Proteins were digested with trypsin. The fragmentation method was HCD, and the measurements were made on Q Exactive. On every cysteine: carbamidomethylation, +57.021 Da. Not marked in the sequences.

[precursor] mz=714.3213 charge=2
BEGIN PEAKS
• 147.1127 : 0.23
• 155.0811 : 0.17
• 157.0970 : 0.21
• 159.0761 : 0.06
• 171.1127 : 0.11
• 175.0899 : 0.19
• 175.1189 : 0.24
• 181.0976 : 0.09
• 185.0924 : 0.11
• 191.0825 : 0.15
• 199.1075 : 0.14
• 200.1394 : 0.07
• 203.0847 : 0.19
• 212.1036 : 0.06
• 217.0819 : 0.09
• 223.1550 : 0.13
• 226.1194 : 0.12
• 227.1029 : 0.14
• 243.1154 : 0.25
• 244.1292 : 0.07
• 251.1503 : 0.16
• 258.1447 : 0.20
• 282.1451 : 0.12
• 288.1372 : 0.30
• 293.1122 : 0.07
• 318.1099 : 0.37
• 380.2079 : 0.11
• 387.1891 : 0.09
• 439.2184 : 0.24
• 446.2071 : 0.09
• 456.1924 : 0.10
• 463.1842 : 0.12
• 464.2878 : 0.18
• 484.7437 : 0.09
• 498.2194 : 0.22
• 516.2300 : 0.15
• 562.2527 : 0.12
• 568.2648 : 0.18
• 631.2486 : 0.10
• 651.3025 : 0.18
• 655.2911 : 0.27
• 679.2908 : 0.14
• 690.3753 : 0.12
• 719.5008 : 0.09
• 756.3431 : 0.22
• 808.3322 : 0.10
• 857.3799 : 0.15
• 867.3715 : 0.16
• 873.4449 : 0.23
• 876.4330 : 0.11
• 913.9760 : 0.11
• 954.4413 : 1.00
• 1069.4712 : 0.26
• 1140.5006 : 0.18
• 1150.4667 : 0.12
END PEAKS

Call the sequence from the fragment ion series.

The uncharged mass of the precursor at m/z 714.3213 (2+) is 1426.628 Da.

y series, reading in from the C-terminus, initial value water plus a proton (19.018):
y1 147.1127: +128.0949 = K
y3 439.2184: +292.1057 = a mass that would fit E + Y
y4 568.2648: +129.0464 = E
y5 655.2911: +87.0263 = S
y6 756.3431: +101.0520 = T
y7 857.3799: +101.0368 = T
y8 954.4413: +97.0614 = P
y9 1069.4712: +115.0299 = D
y10 1140.5006: +71.0294 = A
From the last y ion to the whole peptide (MH+): 287.13 = a mass that would fit M + R, or T + W

b ladder, read from the N-terminal end, beginning with a proton (1.007):
b(n) 157.0970: +156.0897 = a mass that would fit R, or G + V
b(n) 288.1372: +131.0402 = M

The steps fix <gap 156.0897>MADPTTSE<gap 292.1057>K, where a mass stands for residues that they leave open.

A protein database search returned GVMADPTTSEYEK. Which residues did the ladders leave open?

156.0897: GV, 156.090 by calculation
292.1057: YE, 292.106 by calculation
Calculated mass 1426.629 Da; observed 1426.628 Da.

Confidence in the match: high
Labelled peaks: y1 at 147.1127 | b2 at 157.0970 | y2-H2O at 258.1447 | b3 at 288.1372 | MAD internal at 318.1099 | PTTS internal at 387.1891 | y3 at 439.2184 | b5-H2O at 456.1924 | PTTSE internal at 516.2300 | y10-NH3^2+ at 562.2527 | y4 at 568.2648 | y5 at 655.2911 | PTTSEY internal at 679.2908 | y6 at 756.3431 | y7 at 857.3799 | y8 at 954.4413 | y9 at 1069.4712 | y10 at 1140.5006